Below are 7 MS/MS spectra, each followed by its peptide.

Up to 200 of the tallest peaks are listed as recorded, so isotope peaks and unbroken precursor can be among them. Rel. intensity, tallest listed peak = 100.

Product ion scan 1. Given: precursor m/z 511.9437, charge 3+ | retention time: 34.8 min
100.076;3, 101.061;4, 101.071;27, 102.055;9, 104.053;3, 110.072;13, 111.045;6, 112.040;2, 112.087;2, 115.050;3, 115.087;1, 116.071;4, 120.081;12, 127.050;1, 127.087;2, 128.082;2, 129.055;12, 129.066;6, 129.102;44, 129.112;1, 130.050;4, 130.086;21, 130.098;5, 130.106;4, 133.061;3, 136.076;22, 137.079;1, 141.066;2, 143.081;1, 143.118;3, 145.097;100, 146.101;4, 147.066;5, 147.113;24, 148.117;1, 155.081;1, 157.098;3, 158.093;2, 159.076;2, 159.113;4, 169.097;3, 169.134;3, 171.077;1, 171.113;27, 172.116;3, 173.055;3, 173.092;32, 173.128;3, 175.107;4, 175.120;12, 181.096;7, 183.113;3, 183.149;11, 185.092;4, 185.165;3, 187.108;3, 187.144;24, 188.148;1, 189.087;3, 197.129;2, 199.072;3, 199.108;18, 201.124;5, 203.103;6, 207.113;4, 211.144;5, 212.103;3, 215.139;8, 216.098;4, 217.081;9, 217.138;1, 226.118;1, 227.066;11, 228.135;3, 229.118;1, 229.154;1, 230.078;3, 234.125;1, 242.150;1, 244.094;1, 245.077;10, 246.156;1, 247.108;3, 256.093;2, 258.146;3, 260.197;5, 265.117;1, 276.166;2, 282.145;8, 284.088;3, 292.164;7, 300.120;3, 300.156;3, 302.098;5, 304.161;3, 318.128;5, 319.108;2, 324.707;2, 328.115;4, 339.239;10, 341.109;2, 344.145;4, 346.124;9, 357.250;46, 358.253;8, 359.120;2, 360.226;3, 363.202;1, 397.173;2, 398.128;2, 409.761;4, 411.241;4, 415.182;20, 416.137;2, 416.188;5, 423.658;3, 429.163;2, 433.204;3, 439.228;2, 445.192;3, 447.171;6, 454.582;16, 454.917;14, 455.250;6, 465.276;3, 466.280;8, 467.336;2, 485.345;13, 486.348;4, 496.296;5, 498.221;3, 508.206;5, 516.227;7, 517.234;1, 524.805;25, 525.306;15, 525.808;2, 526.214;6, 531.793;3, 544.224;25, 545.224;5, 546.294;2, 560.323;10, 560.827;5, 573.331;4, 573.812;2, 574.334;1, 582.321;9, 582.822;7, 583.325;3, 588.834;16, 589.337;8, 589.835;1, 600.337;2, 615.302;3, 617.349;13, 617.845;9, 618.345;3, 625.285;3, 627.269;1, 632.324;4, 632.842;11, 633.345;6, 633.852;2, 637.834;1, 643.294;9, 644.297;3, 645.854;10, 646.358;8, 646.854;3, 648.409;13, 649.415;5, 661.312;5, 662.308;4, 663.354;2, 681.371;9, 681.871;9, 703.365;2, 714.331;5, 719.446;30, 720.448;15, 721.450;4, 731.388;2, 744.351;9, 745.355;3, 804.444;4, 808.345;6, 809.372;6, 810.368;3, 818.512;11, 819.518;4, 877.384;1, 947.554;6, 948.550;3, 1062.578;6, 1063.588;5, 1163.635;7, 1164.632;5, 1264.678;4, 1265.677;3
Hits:
1. TAPTTDEVAYKPIK: almost certain
Order not shown by the fragments: T1-A2
Peak labels:
* 147.113 = y1
* 260.197 = y2
* 357.250 = y3
* 485.345 = y4
* 648.409 = y5
* 324.707 = y5++
* 719.446 = y6
* 360.226 = y6++
* 818.512 = y7
* 409.761 = y7++
* 947.554 = y8
* 1062.578 = y9
* 531.793 = y9++
* 1163.635 = y10
* 582.321 = y10++
* 1264.678 = y11
* 632.842 = y11++
* 681.371 = y12++
* 454.582 = y12+++
* 173.092 = b2
* 129.102 = y1-H2O
* 130.086 = y1-NH3
* 339.239 = y3-H2O
* 467.336 = y4-H2O
* 465.276 = y8-H2O++
* 573.812 = y10-NH3++
* 155.081 = b2-H2O
* 145.097 = a2
* 242.150 = a3
* 282.145 = int. PTT-H2O
* 300.120 = int. TTD-H2O
* 300.156 = int. PTT
* 318.128 = int. TTD
* 328.115 = int. TDE-H2O
* 344.145 = int. DEV
* 346.124 = int. TDE
* 363.202 = int. AYK
* 415.182 = int. PTTD
* 445.192 = int. TDEV
* 447.171 = int. TTDE
* 544.224 = int. PTTDE
* 643.294 = int. PTTDEV
* 102.055 = imm. E
* 136.076 = imm. Y
* 137.079 = imm. Y 13C
* 146.101 = a2 13C
* 148.117 = y1 13C
* 358.253 = y3 13C
* 416.188 = int. PTTD 13C
* 454.917 = y12+++ 13C
* 455.250 = y12+++ 13C2
* 486.348 = y4 13C
* 545.224 = int. PTTDE 13C
* 582.822 = y10++ 13C
* 583.325 = y10++ 13C2
* 633.345 = y11++ 13C
* 633.852 = y11++ 13C2
* 644.297 = int. PTTDEV 13C
* 649.415 = y5 13C
* 681.871 = y12++ 13C
* 720.448 = y6 13C
* 721.450 = y6 13C2
* 819.518 = y7 13C
* 948.550 = y8 13C
* 1063.588 = y9 13C
* 1164.632 = y10 13C
* 1265.677 = y11 13C

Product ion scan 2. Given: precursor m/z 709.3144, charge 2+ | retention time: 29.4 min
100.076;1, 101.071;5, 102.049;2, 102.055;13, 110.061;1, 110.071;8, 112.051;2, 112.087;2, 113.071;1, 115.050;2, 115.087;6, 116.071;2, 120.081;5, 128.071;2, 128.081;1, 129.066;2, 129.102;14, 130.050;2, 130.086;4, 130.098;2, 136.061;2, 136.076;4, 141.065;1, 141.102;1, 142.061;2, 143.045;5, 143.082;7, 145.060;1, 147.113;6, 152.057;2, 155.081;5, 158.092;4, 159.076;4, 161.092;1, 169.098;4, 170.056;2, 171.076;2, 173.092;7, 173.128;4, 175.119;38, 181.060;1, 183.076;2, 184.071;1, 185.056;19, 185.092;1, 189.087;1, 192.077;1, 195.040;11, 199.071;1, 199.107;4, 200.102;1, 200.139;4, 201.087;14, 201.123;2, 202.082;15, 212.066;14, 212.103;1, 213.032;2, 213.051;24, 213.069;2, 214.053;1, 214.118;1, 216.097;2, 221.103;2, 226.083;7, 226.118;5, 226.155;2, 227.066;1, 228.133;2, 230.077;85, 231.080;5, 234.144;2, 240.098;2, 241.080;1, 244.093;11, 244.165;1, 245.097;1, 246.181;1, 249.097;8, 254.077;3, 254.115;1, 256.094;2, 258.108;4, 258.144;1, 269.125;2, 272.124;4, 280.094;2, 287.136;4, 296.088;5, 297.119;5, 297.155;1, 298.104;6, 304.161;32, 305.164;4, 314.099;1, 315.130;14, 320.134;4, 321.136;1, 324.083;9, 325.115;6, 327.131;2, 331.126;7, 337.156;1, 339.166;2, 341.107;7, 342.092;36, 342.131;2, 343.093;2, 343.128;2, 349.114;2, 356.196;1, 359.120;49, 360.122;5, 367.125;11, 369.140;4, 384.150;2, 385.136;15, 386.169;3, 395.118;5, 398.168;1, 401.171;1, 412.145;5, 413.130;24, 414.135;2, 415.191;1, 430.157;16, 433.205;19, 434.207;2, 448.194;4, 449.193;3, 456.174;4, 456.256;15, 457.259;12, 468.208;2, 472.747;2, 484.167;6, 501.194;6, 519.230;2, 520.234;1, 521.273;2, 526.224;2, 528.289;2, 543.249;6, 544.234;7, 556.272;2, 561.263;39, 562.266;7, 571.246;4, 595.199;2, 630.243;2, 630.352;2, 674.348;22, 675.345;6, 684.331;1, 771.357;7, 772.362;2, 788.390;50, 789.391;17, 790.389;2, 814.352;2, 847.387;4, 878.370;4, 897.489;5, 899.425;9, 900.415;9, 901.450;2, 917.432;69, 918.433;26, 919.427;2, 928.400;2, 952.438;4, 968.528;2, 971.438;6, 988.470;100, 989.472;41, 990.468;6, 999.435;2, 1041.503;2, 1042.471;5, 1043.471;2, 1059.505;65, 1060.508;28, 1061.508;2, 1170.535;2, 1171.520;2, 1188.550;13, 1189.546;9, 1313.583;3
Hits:
1. DNEAAENIQEER: almost certain
Protein match: AT02057p (Sgip1, Q6AWD5) | Taxon: Drosophila melanogaster | Order not shown by the fragments: D1-N2
Peak labels:
* 175.119 = y1
* 304.161 = y2
* 433.205 = y3
* 561.263 = y4
* 674.348 = y5
* 788.390 = y6
* 917.432 = y7
* 988.470 = y8
* 1059.505 = y9
* 1188.550 = y10
* 230.077 = b2
* 359.120 = b3
* 430.157 = b4
* 501.194 = b5
* 158.092 = y1-NH3
* 287.136 = y2-NH3
* 415.191 = y3-H2O
* 543.249 = y4-H2O
* 544.234 = y4-NH3
* 771.357 = y6-NH3
* 899.425 = y7-H2O
* 971.438 = y8-NH3
* 1041.503 = y9-H2O
* 1042.471 = y9-NH3
* 1170.535 = y10-H2O
* 1171.520 = y10-NH3
* 212.066 = b2-H2O
* 213.051 = b2-NH3
* 341.107 = b3-H2O
* 342.092 = b3-NH3
* 412.145 = b4-H2O
* 413.130 = b4-NH3
* 484.167 = b5-NH3
* 202.082 = a2
* 331.126 = a3
* 115.087 = int. AA-CO
* 143.082 = int. AA
* 173.092 = int. EA-CO
* 183.076 = int. EA-H2O
* 200.139 = int. NI-CO
* 201.087 = int. EA
* 216.097 = int. NE-CO
* 226.083 = int. NE-H2O
* 228.133 = int. NI
* 240.098 = int. QE-H2O
* 244.093 = int. NE
* 254.115 = int. EAA-H2O
* 258.108 = int. QE
* 272.124 = int. EAA
* 297.119 = int. NEA-H2O
* 315.130 = int. NEA
* 356.196 = int. NIQ
* 386.169 = int. NEAA
* 101.071 = imm. Q
* 102.055 = imm. E
* 112.087 = imm. R-NH3
* 214.053 = b2-NH3 13C
* 231.080 = b2 13C
* 245.097 = int. NE 13C
* 305.164 = y2 13C
* 343.093 = b3-NH3 13C
* 360.122 = b3 13C
* 414.135 = b4-NH3 13C
* 434.207 = y3 13C
* 562.266 = y4 13C
* 675.345 = y5 13C
* 772.362 = y6-NH3 13C
* 789.391 = y6 13C
* 790.389 = y6 13C2
* 918.433 = y7 13C
* 989.472 = y8 13C
* 990.468 = y8 13C2
* 1043.471 = y9-NH3 13C
* 1060.508 = y9 13C
* 1061.508 = y9 13C2
* 1189.546 = y10 13C

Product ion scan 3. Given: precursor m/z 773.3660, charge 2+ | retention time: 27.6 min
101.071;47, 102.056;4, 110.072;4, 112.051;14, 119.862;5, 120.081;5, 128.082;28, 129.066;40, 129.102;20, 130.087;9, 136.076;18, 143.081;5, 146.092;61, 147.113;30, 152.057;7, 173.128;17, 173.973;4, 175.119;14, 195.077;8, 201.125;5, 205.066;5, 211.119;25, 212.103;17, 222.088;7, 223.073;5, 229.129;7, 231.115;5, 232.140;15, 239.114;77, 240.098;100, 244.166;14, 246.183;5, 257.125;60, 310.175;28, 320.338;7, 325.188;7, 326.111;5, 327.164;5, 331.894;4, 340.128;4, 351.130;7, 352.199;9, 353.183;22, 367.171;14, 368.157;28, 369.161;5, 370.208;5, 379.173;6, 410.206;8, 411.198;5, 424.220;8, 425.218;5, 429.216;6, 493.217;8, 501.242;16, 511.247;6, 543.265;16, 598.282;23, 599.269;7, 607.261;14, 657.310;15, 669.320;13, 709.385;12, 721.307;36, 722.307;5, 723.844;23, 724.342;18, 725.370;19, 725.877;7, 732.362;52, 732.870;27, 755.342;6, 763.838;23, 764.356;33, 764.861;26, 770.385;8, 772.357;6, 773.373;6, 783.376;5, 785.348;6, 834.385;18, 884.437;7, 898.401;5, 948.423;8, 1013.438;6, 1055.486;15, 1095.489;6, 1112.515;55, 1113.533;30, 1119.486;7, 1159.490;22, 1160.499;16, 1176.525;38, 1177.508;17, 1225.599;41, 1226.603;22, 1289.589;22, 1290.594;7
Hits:
1. QQIGGNNLNNNM[+15.9949]GR: almost certain
Protein match: Rasputin (rin, Q9NH72) | Taxon: Drosophila melanogaster | Order not shown by the fragments: G5-N6
Peak labels:
* 175.119 = y1
* 232.140 = y2
* 379.173 = y3
* 493.217 = y4
* 607.261 = y5
* 721.307 = y6
* 834.385 = y7
* 948.423 = y8
* 1119.486 = y10
* 1176.525 = y11
* 1289.589 = y12
* 257.125 = b2
* 370.208 = b3
* 598.282 = b6
* 543.265 = y5-CH4SO
* 657.310 = y6-CH4SO
* 770.385 = y7-CH4SO
* 884.437 = y8-CH4SO
* 1112.515 = y11-CH4SO
* 1159.490 = y11-NH3
* 1225.599 = y12-CH4SO
* 239.114 = b2-H2O
* 240.098 = b2-NH3
* 352.199 = b3-H2O
* 353.183 = b3-NH3
* 410.206 = b4-NH3
* 101.071 = a1
* 229.129 = a2
* 764.356 = parent-H2O++
* 722.307 = y6 13C
* 764.861 = parent-H2O++ 13C
* 1160.499 = y11-NH3 13C
* 1226.603 = y12-CH4SO 13C
* 1290.594 = y12 13C

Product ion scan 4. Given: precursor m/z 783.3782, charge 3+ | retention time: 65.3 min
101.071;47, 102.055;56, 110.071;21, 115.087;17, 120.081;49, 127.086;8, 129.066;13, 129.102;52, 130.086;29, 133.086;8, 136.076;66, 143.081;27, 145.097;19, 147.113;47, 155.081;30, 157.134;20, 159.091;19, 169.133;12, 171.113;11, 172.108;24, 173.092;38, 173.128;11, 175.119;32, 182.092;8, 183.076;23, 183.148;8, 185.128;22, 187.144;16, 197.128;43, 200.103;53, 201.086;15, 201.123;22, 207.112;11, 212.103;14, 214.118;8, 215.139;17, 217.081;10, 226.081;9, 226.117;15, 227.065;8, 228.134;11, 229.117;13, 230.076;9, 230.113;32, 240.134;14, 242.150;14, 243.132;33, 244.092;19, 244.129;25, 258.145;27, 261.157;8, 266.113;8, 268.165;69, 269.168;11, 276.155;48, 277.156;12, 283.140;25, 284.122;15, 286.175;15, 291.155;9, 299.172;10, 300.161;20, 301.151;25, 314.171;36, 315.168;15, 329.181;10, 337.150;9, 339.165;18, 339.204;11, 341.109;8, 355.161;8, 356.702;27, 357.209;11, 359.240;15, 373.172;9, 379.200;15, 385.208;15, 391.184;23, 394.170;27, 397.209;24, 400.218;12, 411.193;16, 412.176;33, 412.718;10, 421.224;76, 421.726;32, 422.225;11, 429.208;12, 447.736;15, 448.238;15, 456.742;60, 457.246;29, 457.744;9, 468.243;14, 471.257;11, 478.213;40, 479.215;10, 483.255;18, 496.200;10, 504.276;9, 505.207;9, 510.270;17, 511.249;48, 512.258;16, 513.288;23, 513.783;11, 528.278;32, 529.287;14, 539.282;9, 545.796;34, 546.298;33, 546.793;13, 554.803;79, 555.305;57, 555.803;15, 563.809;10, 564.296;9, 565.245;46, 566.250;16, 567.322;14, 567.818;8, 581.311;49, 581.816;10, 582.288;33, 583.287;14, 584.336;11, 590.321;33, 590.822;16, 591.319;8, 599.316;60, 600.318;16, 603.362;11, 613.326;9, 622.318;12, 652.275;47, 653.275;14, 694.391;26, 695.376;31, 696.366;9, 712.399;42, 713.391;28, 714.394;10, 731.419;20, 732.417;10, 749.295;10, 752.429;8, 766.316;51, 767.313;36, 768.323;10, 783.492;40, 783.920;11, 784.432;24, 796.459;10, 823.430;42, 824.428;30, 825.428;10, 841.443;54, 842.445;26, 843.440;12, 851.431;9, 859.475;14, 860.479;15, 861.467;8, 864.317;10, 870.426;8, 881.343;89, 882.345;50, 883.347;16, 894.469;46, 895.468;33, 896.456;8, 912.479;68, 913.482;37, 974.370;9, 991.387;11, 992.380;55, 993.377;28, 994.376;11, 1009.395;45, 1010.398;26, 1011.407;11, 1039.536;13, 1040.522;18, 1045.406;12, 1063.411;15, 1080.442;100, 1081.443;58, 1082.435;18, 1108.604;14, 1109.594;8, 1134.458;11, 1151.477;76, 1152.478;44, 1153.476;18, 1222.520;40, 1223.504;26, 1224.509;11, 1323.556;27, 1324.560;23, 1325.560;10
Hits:
1. QATQVALEALTAAAQDNSSSDEK: almost certain
Protein match: T-complex protein 1 subunit beta (CCT2, Q9W392) | Taxon: Drosophila melanogaster | Order not shown by the fragments: Q1-A2
Peak labels:
* 147.113 = y1
* 276.155 = y2
* 391.184 = y3
* 478.213 = y4
* 565.245 = y5
* 652.275 = y6
* 766.316 = y7
* 881.343 = y8
* 1009.395 = y9
* 505.207 = y9++
* 1080.442 = y10
* 1151.477 = y11
* 1222.520 = y12
* 1323.556 = y13
* 200.103 = b2
* 301.151 = b3
* 429.208 = b4
* 528.278 = b5
* 599.316 = b6
* 712.399 = b7
* 841.443 = b8
* 912.479 = b9
* 129.102 = y1-H2O
* 130.086 = y1-NH3
* 258.145 = y2-H2O
* 373.172 = y3-H2O
* 749.295 = y7-NH3
* 864.317 = y8-NH3
* 991.387 = y9-H2O
* 992.380 = y9-NH3
* 496.200 = y9-H2O++
* 1063.411 = y10-NH3
* 1134.458 = y11-NH3
* 182.092 = b2-H2O
* 183.076 = b2-NH3
* 283.140 = b3-H2O
* 284.122 = b3-NH3
* 411.193 = b4-H2O
* 412.176 = b4-NH3
* 510.270 = b5-H2O
* 511.249 = b5-NH3
* 581.311 = b6-H2O
* 582.288 = b6-NH3
* 694.391 = b7-H2O
* 695.376 = b7-NH3
* 823.430 = b8-H2O
* 894.469 = b9-H2O
* 1108.604 = b11-H2O
* 1109.594 = b11-NH3
* 101.071 = a1
* 172.108 = a2
* 115.087 = int. AA-CO
* 143.081 = int. AA
* 145.097 = int. AT-CO
* 155.081 = int. AT-H2O
* 157.134 = int. AL-CO
* 171.113 = int. VA
* 173.092 = int. AT
* 185.128 = int. AL
* 187.144 = int. LT-CO
* 197.128 = int. LT-H2O
* 201.086 = int. EA
* 212.103 = int. TQ-H2O
* 214.118 = int. AAA
* 215.139 = int. LT
* 226.117 = int. TAA-H2O
* 228.134 = int. QV
* 230.076 = int. DN
* 230.113 = int. TQ
* 243.132 = int. LE
* 244.092 = int. QD
* 244.129 = int. TAA
* 268.165 = int. ALT-H2O
* 286.175 = int. ALT
* 299.172 = int. QVA
* 314.171 = int. ALE
* 315.168 = int. TAAA
* 329.181 = int. TQV
* 385.208 = int. ALEA
* 400.218 = int. ATQV
* 102.055 = imm. E
* 269.168 = int. ALT-H2O 13C
* 277.156 = y2 13C
* 479.215 = y4 13C
* 566.250 = y5 13C
* 583.287 = b6-NH3 13C
* 600.318 = b6 13C
* 653.275 = y6 13C
* 767.313 = y7 13C
* 768.323 = y7 13C2
* 824.428 = b8-H2O 13C
* 825.428 = b8-H2O 13C2
* 842.445 = b8 13C
* 882.345 = y8 13C
* 883.347 = y8 13C2
* 895.468 = b9-H2O 13C
* 913.482 = b9 13C
* 993.377 = y9-NH3 13C
* 994.376 = y9-NH3 13C2
* 1010.398 = y9 13C
* 1011.407 = y9 13C2
* 1081.443 = y10 13C
* 1152.478 = y11 13C
* 1153.476 = y11 13C2
* 1324.560 = y13 13C
* 1325.560 = y13 13C2

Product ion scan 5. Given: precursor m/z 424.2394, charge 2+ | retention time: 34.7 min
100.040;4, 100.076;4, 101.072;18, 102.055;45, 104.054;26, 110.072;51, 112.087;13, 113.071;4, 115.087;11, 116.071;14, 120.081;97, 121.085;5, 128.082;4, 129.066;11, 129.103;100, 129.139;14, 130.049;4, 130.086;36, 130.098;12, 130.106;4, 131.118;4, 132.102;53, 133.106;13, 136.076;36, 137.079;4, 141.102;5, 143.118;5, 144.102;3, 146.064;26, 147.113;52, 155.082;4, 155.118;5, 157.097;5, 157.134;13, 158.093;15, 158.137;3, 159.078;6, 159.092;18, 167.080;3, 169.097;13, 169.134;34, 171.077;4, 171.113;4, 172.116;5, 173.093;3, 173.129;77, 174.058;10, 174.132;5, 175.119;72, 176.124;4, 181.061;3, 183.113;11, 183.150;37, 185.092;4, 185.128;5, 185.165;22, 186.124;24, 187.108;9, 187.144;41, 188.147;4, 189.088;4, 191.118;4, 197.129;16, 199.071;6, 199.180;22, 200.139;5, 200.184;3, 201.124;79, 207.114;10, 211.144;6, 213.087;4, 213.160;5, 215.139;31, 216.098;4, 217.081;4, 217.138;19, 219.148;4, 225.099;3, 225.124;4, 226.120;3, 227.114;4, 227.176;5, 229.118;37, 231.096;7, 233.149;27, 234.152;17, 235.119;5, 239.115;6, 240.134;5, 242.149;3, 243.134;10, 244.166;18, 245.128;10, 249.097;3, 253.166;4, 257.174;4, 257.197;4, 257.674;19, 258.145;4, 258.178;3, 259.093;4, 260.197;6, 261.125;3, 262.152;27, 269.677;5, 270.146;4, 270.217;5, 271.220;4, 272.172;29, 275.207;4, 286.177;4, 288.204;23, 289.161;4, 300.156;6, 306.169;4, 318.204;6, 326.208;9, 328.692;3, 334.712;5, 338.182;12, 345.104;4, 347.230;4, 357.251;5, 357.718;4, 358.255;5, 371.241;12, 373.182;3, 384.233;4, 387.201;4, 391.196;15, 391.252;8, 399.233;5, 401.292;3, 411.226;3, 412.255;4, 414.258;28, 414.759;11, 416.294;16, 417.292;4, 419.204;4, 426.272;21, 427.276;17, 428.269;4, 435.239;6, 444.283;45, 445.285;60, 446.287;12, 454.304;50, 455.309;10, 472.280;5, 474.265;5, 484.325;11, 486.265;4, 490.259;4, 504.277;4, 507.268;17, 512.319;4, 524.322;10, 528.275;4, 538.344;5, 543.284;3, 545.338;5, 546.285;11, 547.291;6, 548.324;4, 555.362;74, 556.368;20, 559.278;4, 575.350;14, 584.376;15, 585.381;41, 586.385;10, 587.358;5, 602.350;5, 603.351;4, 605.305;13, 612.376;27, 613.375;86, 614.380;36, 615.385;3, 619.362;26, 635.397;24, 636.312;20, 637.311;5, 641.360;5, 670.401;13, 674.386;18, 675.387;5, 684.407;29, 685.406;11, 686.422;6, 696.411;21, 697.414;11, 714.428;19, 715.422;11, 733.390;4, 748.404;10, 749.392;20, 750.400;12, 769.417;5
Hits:
1. VEAIM[+15.9949]LR: highly likely
Order not shown by the fragments: none
Peak labels:
* 175.119 = y1
* 288.204 = y2
* 435.239 = y3
* 548.324 = y4
* 619.362 = y5
* 748.404 = y6
* 229.118 = b2
* 300.156 = b3
* 158.093 = y1-NH3
* 371.241 = y3-CH4SO
* 484.325 = y4-CH4SO
* 555.362 = y5-CH4SO
* 684.407 = y6-CH4SO
* 201.124 = a2
* 102.055 = imm. E
* 104.054 = imm. M
* 112.087 = imm. R-NH3
* 176.124 = y1 13C
* 556.368 = y5-CH4SO 13C
* 685.406 = y6-CH4SO 13C

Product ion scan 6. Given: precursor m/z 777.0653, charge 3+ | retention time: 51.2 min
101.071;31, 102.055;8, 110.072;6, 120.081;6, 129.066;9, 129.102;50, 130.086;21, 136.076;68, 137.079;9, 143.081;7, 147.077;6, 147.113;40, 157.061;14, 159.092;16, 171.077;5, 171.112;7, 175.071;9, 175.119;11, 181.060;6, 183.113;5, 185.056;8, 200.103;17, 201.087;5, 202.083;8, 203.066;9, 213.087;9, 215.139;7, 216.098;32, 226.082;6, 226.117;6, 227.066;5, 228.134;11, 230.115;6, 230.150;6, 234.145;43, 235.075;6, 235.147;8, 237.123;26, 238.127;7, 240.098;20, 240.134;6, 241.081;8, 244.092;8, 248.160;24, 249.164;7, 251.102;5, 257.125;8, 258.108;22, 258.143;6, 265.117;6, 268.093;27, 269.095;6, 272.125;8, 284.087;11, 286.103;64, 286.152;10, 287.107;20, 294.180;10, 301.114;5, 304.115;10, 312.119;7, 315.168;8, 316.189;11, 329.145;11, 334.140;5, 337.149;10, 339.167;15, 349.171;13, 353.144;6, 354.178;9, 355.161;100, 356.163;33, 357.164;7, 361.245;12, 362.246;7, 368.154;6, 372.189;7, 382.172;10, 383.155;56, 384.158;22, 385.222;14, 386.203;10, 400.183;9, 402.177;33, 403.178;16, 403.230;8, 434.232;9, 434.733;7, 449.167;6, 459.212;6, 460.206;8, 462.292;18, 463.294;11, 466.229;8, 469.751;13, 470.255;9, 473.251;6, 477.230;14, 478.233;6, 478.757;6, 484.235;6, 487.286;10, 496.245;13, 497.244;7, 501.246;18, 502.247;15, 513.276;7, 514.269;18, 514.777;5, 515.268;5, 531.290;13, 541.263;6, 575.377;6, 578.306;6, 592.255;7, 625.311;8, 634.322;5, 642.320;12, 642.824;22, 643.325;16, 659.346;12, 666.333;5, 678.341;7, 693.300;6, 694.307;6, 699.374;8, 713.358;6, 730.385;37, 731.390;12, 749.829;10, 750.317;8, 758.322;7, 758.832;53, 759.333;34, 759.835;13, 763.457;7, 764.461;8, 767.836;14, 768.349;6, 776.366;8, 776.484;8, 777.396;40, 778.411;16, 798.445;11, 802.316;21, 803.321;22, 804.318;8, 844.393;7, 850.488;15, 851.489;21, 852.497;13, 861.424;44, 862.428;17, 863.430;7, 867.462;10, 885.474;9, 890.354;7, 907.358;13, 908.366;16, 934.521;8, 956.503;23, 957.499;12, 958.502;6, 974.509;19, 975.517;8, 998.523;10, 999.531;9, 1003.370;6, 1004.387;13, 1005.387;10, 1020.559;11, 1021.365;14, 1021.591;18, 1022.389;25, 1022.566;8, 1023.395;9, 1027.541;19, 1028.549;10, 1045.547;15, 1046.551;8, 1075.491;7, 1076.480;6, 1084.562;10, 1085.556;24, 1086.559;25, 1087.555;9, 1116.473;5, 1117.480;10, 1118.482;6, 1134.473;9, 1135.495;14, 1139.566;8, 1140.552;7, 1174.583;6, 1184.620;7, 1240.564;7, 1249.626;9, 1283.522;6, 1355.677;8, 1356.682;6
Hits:
1. KALSSPDVSAAQEAIMAQQQQK: almost certain
Protein match: Lysine-specific demethylase 5 (Kdm5, Q9VMJ7) | Taxon: Drosophila melanogaster | Order not shown by the fragments: K1-S5, P6-D7, V8-S9
Peak labels:
* 147.113 = y1
* 403.230 = y3
* 531.290 = y4
* 659.346 = y5
* 730.385 = y6
* 861.424 = y7
* 974.509 = y8
* 1045.547 = y9
* 1174.583 = y10
* 487.286 = b5
* 699.374 = b7
* 885.474 = b9
* 956.503 = b10
* 478.757 = b10++
* 1027.541 = b11
* 514.269 = b11++
* 578.306 = b12++
* 642.824 = b13++
* 1355.677 = b14
* 678.341 = b14++
* 129.102 = y1-H2O
* 130.086 = y1-NH3
* 258.143 = y2-NH3
* 385.222 = y3-H2O
* 386.203 = y3-NH3
* 513.276 = y4-H2O
* 642.320 = y5-NH3
* 713.358 = y6-NH3
* 844.393 = y7-NH3
* 183.113 = b2-NH3
* 867.462 = b9-H2O
* 434.232 = b9-H2O++
* 469.751 = b10-H2O++
* 230.115 = int. SAA
* 272.125 = int. SSP
* 329.145 = int. AQE
* 400.183 = int. AAQE
* 541.263 = int. PDVSAA
* 101.071 = imm. Q
* 102.055 = imm. E
* 434.733 = b9-H2O++ 13C
* 470.255 = b10-H2O++ 13C
* 643.325 = b13++ 13C
* 731.390 = y6 13C
* 862.428 = y7 13C
* 863.430 = y7 13C2
* 957.499 = b10 13C
* 958.502 = b10 13C2
* 975.517 = y8 13C
* 1028.549 = b11 13C
* 1046.551 = y9 13C
* 1356.682 = b14 13C

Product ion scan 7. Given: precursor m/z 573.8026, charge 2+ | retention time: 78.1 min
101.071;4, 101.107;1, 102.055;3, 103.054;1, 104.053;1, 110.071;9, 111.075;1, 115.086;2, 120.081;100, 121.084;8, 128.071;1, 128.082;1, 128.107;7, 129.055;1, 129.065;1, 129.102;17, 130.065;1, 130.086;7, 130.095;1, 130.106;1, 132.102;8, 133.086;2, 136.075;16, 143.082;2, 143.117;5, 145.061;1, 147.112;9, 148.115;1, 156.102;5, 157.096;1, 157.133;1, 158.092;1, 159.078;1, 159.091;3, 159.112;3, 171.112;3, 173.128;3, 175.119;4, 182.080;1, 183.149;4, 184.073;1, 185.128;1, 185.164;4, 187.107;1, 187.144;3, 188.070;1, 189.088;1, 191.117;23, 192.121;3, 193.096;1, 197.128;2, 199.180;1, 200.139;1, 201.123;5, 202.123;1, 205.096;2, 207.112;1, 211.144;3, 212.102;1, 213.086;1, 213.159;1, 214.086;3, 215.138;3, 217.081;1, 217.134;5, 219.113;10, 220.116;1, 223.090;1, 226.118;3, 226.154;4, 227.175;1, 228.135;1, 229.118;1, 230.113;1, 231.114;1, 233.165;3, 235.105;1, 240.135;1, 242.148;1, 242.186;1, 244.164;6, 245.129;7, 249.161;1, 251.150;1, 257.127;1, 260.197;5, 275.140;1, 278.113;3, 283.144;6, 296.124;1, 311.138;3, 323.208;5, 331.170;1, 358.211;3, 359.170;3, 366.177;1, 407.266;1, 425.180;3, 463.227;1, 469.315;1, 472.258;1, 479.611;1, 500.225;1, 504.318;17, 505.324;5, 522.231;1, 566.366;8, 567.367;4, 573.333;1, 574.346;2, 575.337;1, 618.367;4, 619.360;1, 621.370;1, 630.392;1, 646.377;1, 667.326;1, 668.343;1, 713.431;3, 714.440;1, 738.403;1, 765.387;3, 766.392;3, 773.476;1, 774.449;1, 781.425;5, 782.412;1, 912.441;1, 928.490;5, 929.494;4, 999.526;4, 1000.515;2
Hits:
1. FAFYNPFLK: almost certain
Protein match: Rho GTPase-activating protein 190 (RhoGAPp190, Q9VX32) | Taxon: Drosophila melanogaster | Order not shown by the fragments: none
Peak labels:
* 147.112 = y1
* 260.197 = y2
* 407.266 = y3
* 504.318 = y4
* 618.367 = y5
* 781.425 = y6
* 928.490 = y7
* 999.526 = y8
* 219.113 = b2
* 366.177 = b3
* 129.102 = y1-H2O
* 130.086 = y1-NH3
* 242.186 = y2-H2O
* 191.117 = a2
* 212.102 = int. NP
* 217.134 = int. PF-CO
* 245.129 = int. PF
* 278.113 = int. YN
* 283.144 = int. FY-CO
* 311.138 = int. FY
* 358.211 = int. PFL
* 359.170 = int. NPF
* 425.180 = int. FYN
* 472.258 = int. NPFL
* 522.231 = int. FYNP
* 101.107 = imm. K
* 120.081 = imm. F
* 136.075 = imm. Y
* 121.084 = imm. F 13C
* 148.115 = y1 13C
* 192.121 = a2 13C
* 220.116 = b2 13C
* 505.324 = y4 13C
* 929.494 = y7 13C

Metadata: Taxonomy: Drosophila melanogaster. The peptides come from proteins digested with trypsin. Mass spectrometer: Q Exactive. Fragmentation method: HCD.